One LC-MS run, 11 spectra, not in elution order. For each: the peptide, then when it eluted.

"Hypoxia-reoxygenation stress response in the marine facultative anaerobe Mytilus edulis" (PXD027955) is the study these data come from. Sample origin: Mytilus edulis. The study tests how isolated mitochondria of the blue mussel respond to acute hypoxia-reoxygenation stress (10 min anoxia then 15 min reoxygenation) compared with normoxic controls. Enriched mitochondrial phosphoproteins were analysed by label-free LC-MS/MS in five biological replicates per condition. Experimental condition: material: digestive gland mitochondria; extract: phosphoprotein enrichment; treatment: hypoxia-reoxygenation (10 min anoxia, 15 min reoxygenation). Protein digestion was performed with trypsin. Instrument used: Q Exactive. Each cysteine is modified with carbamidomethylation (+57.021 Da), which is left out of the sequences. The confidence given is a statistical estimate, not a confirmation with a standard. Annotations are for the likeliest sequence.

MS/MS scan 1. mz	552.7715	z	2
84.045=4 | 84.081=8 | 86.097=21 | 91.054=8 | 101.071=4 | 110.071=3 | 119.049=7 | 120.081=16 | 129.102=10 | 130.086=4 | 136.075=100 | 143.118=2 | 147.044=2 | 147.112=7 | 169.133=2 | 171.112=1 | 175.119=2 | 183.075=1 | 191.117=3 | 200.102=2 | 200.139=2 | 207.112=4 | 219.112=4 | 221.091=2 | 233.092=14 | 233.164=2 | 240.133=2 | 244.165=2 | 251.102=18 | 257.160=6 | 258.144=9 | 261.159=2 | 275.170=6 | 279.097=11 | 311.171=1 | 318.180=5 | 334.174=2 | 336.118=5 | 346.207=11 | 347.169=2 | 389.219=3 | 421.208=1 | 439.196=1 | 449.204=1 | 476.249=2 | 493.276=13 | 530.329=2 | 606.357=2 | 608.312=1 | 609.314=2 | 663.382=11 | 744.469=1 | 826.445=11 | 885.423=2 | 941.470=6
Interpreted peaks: {"y1": 147.112, "y2": 275.170, "y3": 346.207, "y4": 493.276, "y5": 606.357, "y6": 663.382, "y7": 826.445, "y8": 941.470, "b2": 279.097, "y1-H2O": 129.102, "y1-NH3": 130.086, "y2-H2O": 257.160, "y2-NH3": 258.144, "y4-NH3": 476.249, "a2": 251.102, "internal-GI-CO": 143.118, "internal-GI": 171.112, "internal-FA-CO": 191.117, "internal-AQ": 200.102, "internal-FA": 219.112, "internal-YG": 221.091, "internal-IF-CO": 233.164, "internal-IF": 261.159, "internal-GIF": 318.180, "internal-YGI": 334.174, "internal-DYG": 336.118, "internal-FAQ": 347.169, "internal-GIFA": 389.219, "internal-DYGI": 449.204, "imm Q-NH3": 84.045, "imm K-NH3": 84.081, "imm L/I": 86.097, "imm Q": 101.071, "imm F": 120.081, "imm Y": 136.075}
Possible sequences:
#1 YDYGIFAQK (99%)
Elution time: 85.4 minutes

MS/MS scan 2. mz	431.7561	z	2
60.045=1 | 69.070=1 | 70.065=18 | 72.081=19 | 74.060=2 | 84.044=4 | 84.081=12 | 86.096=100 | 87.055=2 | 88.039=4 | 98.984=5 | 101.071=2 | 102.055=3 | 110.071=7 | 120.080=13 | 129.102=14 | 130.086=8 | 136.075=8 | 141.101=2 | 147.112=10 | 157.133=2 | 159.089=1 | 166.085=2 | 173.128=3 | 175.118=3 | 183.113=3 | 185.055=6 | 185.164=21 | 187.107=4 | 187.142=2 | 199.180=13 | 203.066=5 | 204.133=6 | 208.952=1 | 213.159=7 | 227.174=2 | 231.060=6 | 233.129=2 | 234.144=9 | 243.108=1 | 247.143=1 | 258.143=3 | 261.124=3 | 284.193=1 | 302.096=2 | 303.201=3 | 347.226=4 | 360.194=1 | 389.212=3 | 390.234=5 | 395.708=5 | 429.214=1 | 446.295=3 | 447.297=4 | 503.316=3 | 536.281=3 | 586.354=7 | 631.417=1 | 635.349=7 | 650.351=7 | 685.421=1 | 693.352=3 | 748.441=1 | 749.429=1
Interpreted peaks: {"y1": 147.112, "y2": 204.133, "y3": 303.201, "y4": 390.234, "y5": 503.316, "y6": 650.351, "b2": 213.159, "b3": 360.194, "y1-H2O": 129.102, "y1-NH3": 130.086, "y2-NH3": 187.107, "y6-CH4SO": 586.354, "y7-CH4SO": 685.421, "a2": 185.164, "internal-M[Oxidation]L-CO": 233.129, "internal-M[Oxidation]L": 261.124, "imm S": 60.045, "imm V": 72.081, "imm K-NH3": 84.081, "imm L/I": 86.096}
Possible sequences:
#1 LVM[Oxidation]LSVGK (99%)
Elution time: 54.0 minutes

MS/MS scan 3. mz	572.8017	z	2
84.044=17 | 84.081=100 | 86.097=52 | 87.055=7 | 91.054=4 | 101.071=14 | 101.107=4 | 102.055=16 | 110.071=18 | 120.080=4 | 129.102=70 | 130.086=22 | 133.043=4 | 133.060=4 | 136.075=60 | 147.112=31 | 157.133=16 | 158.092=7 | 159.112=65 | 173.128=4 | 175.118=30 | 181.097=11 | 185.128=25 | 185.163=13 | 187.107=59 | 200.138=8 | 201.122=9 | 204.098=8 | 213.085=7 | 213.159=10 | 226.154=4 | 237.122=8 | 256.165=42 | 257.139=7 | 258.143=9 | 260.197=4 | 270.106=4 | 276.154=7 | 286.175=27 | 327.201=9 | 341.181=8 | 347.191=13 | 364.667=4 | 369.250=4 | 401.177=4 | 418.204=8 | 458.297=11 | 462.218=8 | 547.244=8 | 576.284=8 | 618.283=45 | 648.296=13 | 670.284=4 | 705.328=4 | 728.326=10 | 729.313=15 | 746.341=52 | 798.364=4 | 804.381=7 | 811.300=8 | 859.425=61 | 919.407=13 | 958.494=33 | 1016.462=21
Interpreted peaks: {"y1": 175.118, "y3": 418.204, "y4": 547.244, "y5": 618.283, "y6": 746.341, "y7": 859.425, "y8": 958.494, "b2": 187.107, "b3": 286.175, "y1-NH3": 158.092, "y3-NH3": 401.177, "y6-H2O": 728.326, "y6-NH3": 729.313, "y6-H2O++": 364.667, "a2": 159.112, "internal-VL-CO": 185.163, "internal-VL": 213.159, "imm E-H2O": 84.044, "imm L/I": 86.097, "imm N": 87.055, "imm Q": 101.071, "imm E": 102.055}
Possible sequences:
#1 SVVLQAENER (99%)
Elution time: 39.4 minutes

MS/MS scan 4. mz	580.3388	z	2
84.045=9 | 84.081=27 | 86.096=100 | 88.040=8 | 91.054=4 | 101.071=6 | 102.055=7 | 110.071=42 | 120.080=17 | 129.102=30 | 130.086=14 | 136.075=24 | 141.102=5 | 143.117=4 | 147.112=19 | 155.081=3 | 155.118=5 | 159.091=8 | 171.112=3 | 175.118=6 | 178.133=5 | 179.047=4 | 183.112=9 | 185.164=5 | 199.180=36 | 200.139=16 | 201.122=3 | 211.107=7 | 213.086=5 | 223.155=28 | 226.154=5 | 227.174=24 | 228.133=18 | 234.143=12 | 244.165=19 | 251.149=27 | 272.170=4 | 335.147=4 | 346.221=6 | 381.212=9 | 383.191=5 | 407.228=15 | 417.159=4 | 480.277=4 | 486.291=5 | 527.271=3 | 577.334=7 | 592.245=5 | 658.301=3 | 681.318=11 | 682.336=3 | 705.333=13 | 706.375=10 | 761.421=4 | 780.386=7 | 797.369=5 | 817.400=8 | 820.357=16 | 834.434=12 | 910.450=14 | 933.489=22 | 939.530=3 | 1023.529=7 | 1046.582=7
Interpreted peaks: {"y1": 147.112, "y2": 244.165, "y3": 407.228, "y5": 577.334, "y6": 706.375, "y7": 834.434, "y9": 1046.582, "b2": 227.174, "y1-H2O": 129.102, "y1-NH3": 130.086, "y2-H2O": 226.154, "y7-NH3": 817.400, "a2": 199.180, "internal-GI-CO": 143.117, "internal-GI": 171.112, "internal-VQ-CO": 200.139, "internal-VQ": 228.133, "imm E-H2O": 84.045, "imm K-NH3": 84.081, "imm L/I": 86.096, "imm Q": 101.071, "imm E": 102.055, "imm Y": 136.075}
Possible sequences:
#1 ILVQEGIYPK (99%)
Likely co-fragmented peptide: HLIDSDVFSK [z=2] - y2 234.143, b2 251.149, y3 381.212, y4 480.277, b6 681.318, y6 682.336, b7 780.386, y7 797.369, y8 910.450, y9 1023.529
Elution time: 70.5 minutes

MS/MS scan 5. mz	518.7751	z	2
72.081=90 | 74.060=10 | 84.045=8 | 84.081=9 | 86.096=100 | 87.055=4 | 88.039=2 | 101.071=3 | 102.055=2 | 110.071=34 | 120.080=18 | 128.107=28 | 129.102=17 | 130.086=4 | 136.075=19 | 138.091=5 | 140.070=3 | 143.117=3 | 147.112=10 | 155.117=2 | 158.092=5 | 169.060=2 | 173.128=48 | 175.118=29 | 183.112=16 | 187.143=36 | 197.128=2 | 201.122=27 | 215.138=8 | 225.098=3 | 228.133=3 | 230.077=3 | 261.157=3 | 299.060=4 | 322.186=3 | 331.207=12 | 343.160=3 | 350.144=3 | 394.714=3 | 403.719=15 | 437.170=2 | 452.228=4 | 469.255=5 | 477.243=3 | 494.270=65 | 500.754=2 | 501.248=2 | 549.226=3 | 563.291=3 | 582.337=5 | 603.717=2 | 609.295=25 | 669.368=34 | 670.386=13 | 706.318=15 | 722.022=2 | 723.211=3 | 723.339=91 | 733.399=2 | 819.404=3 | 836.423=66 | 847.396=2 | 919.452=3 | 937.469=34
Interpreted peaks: {"y1": 175.118, "y3": 331.207, "y4": 494.270, "y5": 609.295, "y6": 723.339, "y7": 836.423, "y8": 937.469, "b2": 201.122, "y1-NH3": 158.092, "y4-NH3": 477.243, "y6-NH3": 706.318, "y8-H2O": 919.452, "b2-H2O": 183.112, "a2": 173.128, "internal-TI-CO": 187.143, "internal-TI-H2O": 197.128, "internal-TI": 215.138, "internal-IN": 228.133, "internal-ND": 230.077, "internal-IND": 343.160, "imm V": 72.081, "imm T": 74.060, "imm L/I": 86.096, "imm N": 87.055, "imm D": 88.039, "imm Y": 136.075}
Possible sequences:
#1 VTINDYGVR (99%)
Elution time: 61.7 minutes

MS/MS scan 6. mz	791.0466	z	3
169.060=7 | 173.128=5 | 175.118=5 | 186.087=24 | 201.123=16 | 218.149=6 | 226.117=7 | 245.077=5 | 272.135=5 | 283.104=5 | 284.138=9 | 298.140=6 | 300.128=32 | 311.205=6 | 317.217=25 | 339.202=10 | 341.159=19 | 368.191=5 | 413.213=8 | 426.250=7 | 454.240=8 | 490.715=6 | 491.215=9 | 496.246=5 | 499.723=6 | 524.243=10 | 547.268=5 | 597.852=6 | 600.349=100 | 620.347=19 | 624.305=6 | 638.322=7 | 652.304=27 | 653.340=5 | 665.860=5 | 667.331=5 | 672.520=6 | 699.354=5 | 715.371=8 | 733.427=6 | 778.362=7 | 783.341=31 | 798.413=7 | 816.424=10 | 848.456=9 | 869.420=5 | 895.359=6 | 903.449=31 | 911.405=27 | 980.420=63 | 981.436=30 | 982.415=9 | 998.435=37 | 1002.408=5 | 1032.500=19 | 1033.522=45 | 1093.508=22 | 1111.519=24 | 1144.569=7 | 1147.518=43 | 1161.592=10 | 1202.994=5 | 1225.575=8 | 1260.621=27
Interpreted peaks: {"y3": 317.217, "y5": 600.349, "y6": 715.371, "y7": 816.424, "y8": 903.449, "y9": 1032.500, "y10": 1147.518, "y11": 1260.621, "b5": 524.243, "b6": 652.304, "b7": 783.341, "b8": 911.405, "b9": 998.435, "b9++": 499.723, "b10": 1111.519, "b14++": 778.362, "y7-H2O": 798.413, "b3-H2O": 298.140, "b9-H2O": 980.420, "b9-H2O++": 490.715, "b9-NH3++": 491.215, "b10-H2O": 1093.508, "b10-H2O++": 547.268, "a6": 624.305, "internal-SI-CO": 173.128, "internal-SI": 201.123, "internal-DE": 245.077, "internal-PW": 284.138, "internal-PWG": 341.159}
Possible sequences:
#1 DSIAHQMQSILDESTDPWGIK (99%)
Elution time: 144.8 minutes

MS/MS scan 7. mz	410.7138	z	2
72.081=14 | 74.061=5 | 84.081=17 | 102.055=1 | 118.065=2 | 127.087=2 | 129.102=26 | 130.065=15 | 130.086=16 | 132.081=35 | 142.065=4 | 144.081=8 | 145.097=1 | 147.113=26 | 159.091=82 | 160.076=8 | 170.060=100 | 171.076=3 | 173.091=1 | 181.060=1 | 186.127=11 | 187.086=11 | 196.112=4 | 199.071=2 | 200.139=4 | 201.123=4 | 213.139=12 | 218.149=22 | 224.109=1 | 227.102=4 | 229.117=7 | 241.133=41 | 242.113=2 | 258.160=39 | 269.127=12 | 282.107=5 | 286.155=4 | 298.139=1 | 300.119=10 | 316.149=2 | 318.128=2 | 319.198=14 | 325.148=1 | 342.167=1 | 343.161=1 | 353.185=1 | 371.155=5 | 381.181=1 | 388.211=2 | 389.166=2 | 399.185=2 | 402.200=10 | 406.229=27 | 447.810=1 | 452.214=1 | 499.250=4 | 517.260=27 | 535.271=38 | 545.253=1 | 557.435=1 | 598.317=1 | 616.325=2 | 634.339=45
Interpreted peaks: {"y1": 147.113, "y2": 218.149, "y3": 319.198, "y4": 406.229, "y5": 535.271, "y6": 634.339, "b2": 286.155, "y1-H2O": 129.102, "y1-NH3": 130.086, "y2-H2O": 200.139, "y2-NH3": 201.123, "y5-H2O": 517.260, "y6-H2O": 616.325, "a2": 258.160, "precursor-NH3++": 402.200, "internal-TA-CO": 145.097, "internal-TA": 173.091, "internal-VE": 229.117, "internal-VES-H2O": 298.139, "internal-EST-H2O": 300.119, "internal-VES": 316.149, "internal-EST": 318.128, "internal-ESTA": 389.166, "imm V": 72.081, "imm T": 74.061, "imm K-NH3": 84.081, "imm E": 102.055, "imm W": 159.091}
Possible sequences:
#1 WVESTAK (99%)
Elution time: 22.2 minutes

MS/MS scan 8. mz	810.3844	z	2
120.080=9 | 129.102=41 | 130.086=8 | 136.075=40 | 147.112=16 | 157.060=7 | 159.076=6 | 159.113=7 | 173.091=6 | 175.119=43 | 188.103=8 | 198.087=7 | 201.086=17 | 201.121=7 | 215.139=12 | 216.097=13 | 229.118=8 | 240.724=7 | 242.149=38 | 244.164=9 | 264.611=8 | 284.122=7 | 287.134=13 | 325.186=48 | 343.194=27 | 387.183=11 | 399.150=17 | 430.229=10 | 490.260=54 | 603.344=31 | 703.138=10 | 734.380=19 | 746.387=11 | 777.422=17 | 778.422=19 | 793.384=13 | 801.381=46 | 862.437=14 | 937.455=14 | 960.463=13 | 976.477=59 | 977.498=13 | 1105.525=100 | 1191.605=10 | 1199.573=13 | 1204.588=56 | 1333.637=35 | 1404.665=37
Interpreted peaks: {"y1": 175.119, "y4": 490.260, "y5": 603.344, "y6": 734.380, "y7": 862.437, "y8": 976.477, "y9": 1105.525, "y10": 1204.588, "y11": 1333.637, "y12": 1404.665, "b2": 216.097, "b3": 287.134, "b2-H2O": 198.087, "b4-NH3": 399.150, "a2": 188.103, "precursor-H2O++": 801.381, "internal-SA": 159.076, "internal-AE-CO": 173.091, "internal-AE": 201.086, "internal-IS": 201.121, "internal-EV": 229.118, "internal-SAEV": 387.183}
Possible sequences:
#1 QSAEVENQMISVER (99%)
Elution time: 65.7 minutes

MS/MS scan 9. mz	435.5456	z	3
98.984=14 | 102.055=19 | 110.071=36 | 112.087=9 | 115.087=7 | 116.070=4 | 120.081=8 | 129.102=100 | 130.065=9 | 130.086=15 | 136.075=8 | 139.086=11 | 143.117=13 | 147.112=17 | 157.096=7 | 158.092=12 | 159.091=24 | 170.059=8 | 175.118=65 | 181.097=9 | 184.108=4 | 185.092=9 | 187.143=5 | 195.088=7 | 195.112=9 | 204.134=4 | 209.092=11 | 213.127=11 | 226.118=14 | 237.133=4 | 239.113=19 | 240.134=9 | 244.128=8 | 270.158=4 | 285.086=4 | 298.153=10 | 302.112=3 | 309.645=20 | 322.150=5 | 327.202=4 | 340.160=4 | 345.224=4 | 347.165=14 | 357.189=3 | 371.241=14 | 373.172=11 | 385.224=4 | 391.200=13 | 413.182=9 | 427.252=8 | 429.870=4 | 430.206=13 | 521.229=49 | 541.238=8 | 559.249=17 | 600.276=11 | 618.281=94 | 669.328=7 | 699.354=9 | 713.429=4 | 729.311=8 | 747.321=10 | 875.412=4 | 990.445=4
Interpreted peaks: {"y1": 175.118, "y3": 347.165, "y5": 521.229, "y6": 618.281, "y6++": 309.645, "y7": 747.321, "y8": 875.412, "y9": 990.445, "b2++": 158.092, "b3": 430.206, "y4-NH3++": 209.092, "y6-H2O": 600.276, "y7-H2O": 729.311, "b2-NH3": 298.153, "b3-NH3": 413.182, "b5-H2O": 669.328, "precursor-NH3+++": 429.870, "internal-PS-CO": 157.096, "internal-PS": 185.092, "internal-DK": 244.128, "internal-WD": 302.112, "internal-DKE": 373.172, "internal-WDKE": 559.249, "imm E": 102.055, "imm R-NH3": 112.087, "imm W": 159.091}
Possible sequences:
#1 KWDKEPSSGDR (99%)
Elution time: 15.9 minutes

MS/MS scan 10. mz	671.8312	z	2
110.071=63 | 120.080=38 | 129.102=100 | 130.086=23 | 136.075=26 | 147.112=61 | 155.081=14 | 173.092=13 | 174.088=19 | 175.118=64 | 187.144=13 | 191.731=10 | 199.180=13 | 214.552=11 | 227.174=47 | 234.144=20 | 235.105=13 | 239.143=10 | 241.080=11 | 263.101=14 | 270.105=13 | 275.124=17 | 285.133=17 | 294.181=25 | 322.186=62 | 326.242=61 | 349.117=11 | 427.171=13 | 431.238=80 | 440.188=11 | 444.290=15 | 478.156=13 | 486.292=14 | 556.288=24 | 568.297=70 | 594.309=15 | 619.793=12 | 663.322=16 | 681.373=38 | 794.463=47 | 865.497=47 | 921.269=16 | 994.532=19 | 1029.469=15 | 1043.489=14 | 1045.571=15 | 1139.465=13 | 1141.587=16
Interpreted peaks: {"y1": 147.112, "y2": 294.181, "y3": 431.238, "y4": 568.297, "y5": 681.373, "y6": 794.463, "y7": 865.497, "y8": 994.532, "y9": 1141.587, "b3": 349.117, "b4": 478.156, "y1-H2O": 129.102, "y1-NH3": 130.086, "a2": 174.088, "precursor-NH3++": 663.322, "internal-LI-CO": 199.180, "internal-LI": 227.174, "internal-HH": 275.124, "internal-HF": 285.133, "imm H": 110.071, "imm F": 120.080}
Possible sequences:
#1 NSM[Oxidation]EALIHHFK (99%)
Elution time: 39.9 minutes

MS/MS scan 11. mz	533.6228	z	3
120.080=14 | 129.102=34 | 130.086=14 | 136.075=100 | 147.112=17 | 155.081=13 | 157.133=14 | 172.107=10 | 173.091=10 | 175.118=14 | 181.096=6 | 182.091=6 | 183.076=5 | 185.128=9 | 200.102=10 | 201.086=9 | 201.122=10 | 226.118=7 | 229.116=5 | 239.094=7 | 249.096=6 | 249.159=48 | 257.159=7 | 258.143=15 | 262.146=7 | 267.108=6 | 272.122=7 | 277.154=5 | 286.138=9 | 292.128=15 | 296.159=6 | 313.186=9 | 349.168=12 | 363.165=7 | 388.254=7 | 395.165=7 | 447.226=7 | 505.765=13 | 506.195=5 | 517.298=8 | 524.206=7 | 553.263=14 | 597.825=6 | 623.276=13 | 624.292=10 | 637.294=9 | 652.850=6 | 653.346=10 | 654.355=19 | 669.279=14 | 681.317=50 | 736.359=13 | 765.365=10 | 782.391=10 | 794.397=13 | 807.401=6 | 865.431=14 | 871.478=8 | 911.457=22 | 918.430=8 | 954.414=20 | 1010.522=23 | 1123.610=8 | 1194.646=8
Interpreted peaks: {"y1": 147.112, "y3": 388.254, "y4": 517.298, "y5": 654.355, "y7": 911.457, "y8": 1010.522, "y8++": 505.765, "y9": 1123.610, "y10": 1194.646, "y10++": 597.825, "b2": 277.154, "y1-H2O": 129.102, "y1-NH3": 130.086, "y2-H2O": 257.159, "y2-NH3": 258.143, "y7-H2O++": 447.226, "y11-H2O++": 652.850, "y11-NH3++": 653.346, "a2": 249.159, "internal-AI-CO": 157.133, "internal-QA-CO": 172.107, "internal-AI": 185.128, "internal-QA": 200.102, "internal-VE-CO": 201.122, "internal-VE": 229.116, "internal-HE-H2O": 249.096, "internal-HE": 267.108, "internal-YQ": 292.128, "internal-QAI": 313.186, "internal-YQA": 363.165, "internal-EQH": 395.165, "internal-EQHE": 524.206, "imm Y": 136.075}
Possible sequences:
#1 LYQAIVEQHEIQK (99%)
Elution time: 57.8 minutes